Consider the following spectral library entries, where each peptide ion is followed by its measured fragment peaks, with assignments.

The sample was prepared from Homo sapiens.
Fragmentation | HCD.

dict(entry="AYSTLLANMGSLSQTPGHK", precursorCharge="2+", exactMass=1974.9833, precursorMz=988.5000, mzs=[110.072, 117.237, 120.081, 126.055, 127.087, 129.103, 130.087, 136.076, 138.055, 142.126, 147.113, 152.428, 155.082, 156.077, 159.092, 167.082, 175.119, 181.062, 181.413, 185.166, 187.143, 197.129, 198.088, 199.072, 199.181, 200.103, 201.124, 201.377, 212.104, 215.139, 216.098, 217.822, 224.775, 226.120, 233.130, 238.155, 258.386, 264.135, 272.172, 284.010, 284.163, 311.173, 314.172, 315.170, 329.182, 341.190, 374.139, 438.247, 447.259, 458.235, 480.922, 500.250, 509.990, 539.294, 547.316, 647.322, 649.359, 667.946, 692.317, 708.523, 754.385, 758.407, 761.380, 769.366, 777.385, 785.376, 886.452, 954.499, 965.477, 994.515, 1011.520, 1019.536, 1052.008, 1053.015, 1053.501, 1098.510, 1142.554, 1173.198, 1208.624, 1236.569, 1256.614, 1311.648, 1327.640, 1440.726], intensities=[19, 5, 13, 7, 9, 16, 9, 41, 8, 6, 10, 6, 13, 9, 7, 9, 13, 11, 7, 8, 8, 7, 7, 11, 6, 8, 9, 7, 13, 14, 100, 6, 8, 9, 10, 8, 7, 12, 11, 14, 9, 15, 12, 8, 19, 9, 8, 100, 12, 15, 10, 13, 14, 13, 9, 10, 14, 9, 11, 11, 64, 12, 11, 13, 11, 11, 12, 15, 12, 14, 85, 14, 13, 15, 14, 18, 14, 13, 16, 11, 58, 35, 68, 29], assignment=["immonium H", "", "", "", "internal-PG-CO", "y1-H2O", "y1-NH3", "immonium Y", "", "", "y1", "", "internal-PG", "", "", "", "", "", "", "", "internal-TL-CO", "internal-TL-H2O", "internal-SQ-H2O", "", "", "", "internal-SL", "", "", "internal-TL", "internal-SQ", "", "", "", "", "", "", "", "", "", "", "internal-LSQ-H2O", "", "", "internal-LSQ", "y3", "", "y4", "", "", "", "", "", "y5", "", "", "b6", "", "", "", "y7", "", "", "", "", "", "", "y9", "b9", "", "y10", "", "", "", "", "", "y11", "", "", "", "y12", "", "y13", "y14"])
Conf.: confident

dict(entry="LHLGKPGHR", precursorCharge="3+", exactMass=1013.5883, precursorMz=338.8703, mzs=[110.072, 129.103, 138.067, 141.103, 142.123, 143.118, 156.592, 158.093, 166.061, 175.119, 178.134, 186.124, 187.144, 195.088, 205.145, 206.129, 215.140, 218.637, 223.156, 233.630, 234.125, 237.990, 251.150, 289.164, 290.161, 292.140, 295.501, 297.678, 299.209, 301.176, 308.173, 312.177, 321.168, 326.188, 336.166, 345.680, 346.227, 360.236, 364.202, 364.240, 369.200, 374.215, 382.730, 396.262, 402.222, 406.222, 421.255, 436.266, 443.741, 448.241, 449.224, 451.260, 452.746, 466.253, 477.257, 589.309, 590.340, 594.351, 634.343, 651.369, 673.323, 690.353, 764.453], intensities=[38, 51, 3, 1, 1, 1, 2, 3, 20, 29, 11, 27, 14, 1, 3, 3, 3, 1, 29, 35, 22, 1, 64, 3, 4, 3, 5, 4, 3, 66, 4, 8, 1, 8, 3, 9, 1, 2, 3, 7, 28, 2, 25, 1, 8, 2, 1, 3, 1, 3, 5, 9, 6, 100, 4, 4, 5, 3, 1, 18, 2, 17, 5], assignment=["immonium H", "", "", "", "", "", "y2++", "y1-NH3", "", "y1", "", "internal-GK", "", "internal-GH", "", "", "", "", "a2", "y4++", "", "", "b2", "y5-NH3++", "", "internal-PGH", "", "y5++", "internal-LGK", "y8+++", "internal-HLG", "y2", "", "y6++", "", "", "b3-H2O", "", "", "", "y3", "y7-NH3++", "y7++", "internal-LGKP", "", "", "b4", "internal-HLGK", "", "y4-H2O", "y4-NH3", "y8++", "", "y4", "", "", "", "y5", "y6-NH3", "y6", "", "", "y7"])
Conf.: confident